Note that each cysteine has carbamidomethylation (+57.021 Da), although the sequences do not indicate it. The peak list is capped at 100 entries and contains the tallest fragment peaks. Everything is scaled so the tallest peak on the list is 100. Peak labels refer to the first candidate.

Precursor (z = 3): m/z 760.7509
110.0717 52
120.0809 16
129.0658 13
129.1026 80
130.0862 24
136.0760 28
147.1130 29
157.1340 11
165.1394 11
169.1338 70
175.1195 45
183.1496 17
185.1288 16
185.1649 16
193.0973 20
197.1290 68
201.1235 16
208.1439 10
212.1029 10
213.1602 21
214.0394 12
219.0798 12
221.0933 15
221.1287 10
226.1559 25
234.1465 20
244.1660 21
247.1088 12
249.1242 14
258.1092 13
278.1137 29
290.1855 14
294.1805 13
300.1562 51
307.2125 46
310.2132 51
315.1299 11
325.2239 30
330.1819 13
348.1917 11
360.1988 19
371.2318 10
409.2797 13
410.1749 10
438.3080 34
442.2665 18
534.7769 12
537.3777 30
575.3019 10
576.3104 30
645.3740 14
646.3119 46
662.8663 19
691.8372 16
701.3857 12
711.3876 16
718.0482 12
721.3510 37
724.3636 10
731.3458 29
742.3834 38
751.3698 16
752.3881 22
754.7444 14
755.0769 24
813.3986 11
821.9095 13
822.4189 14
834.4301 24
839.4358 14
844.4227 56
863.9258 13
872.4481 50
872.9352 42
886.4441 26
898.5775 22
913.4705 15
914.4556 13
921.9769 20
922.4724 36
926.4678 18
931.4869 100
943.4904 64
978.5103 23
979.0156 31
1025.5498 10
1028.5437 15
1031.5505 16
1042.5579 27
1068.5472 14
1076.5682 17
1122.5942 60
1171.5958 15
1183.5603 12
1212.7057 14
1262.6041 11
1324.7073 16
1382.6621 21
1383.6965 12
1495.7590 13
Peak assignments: y1+ 147.1130, y2+ 234.1465, y3+ 348.1917, y7+ 721.3510, y8+ 834.4301, y9+ 931.4869, y10+ 1068.5472, y10++ 534.7769, y11+ 1183.5603, y13+ 1382.6621, y13++ 691.8372, y14+ 1495.7590, y15++ 821.9095, y16++ 872.4481, y17++ 921.9769, y18++ 978.5103, y20++ 1076.5682, y20+++ 718.0482, b2+ 226.1559, b3+ 325.2239, b4+ 438.3080, b5+ 537.3777, b8+ 898.5775, b11+ 1212.7057, y1-H2O+ 129.1026, y1-NH3+ 130.0862, y3-H2O+ 330.1819, y6-H2O+ 646.3119, y9-H2O+ 913.4705, y9-NH3+ 914.4556, y15-NH3++ 813.3986, y16-NH3++ 863.9258, b2-H2O+ 208.1439, b3-H2O+ 307.2125, prec-H2O+++ 754.7444, prec-NH3+++ 755.0769, internal PVL 310.2132, internal AQD 315.1299, internal PVLV 409.2797, immonium H 110.0717, immonium F 120.0809, y17++ M+1 922.4724, y18++ M+1 979.0156
Plausible peptides:
#1 KPVLVTFIAQDHPIGTTNNSK (prob. 50%)
#2 KPVLVTFLAQDHPIGTTNNSK (prob. 50%)
I/L variants: identical fragment masses.

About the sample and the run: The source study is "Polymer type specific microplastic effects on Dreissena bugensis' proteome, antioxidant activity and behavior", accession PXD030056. The biological material was derived from Dreissena rostriformis bugensis. Experimental condition: material: digestive gland. The digesting enzyme was trypsin. Spectra from Q Exactive HF-X.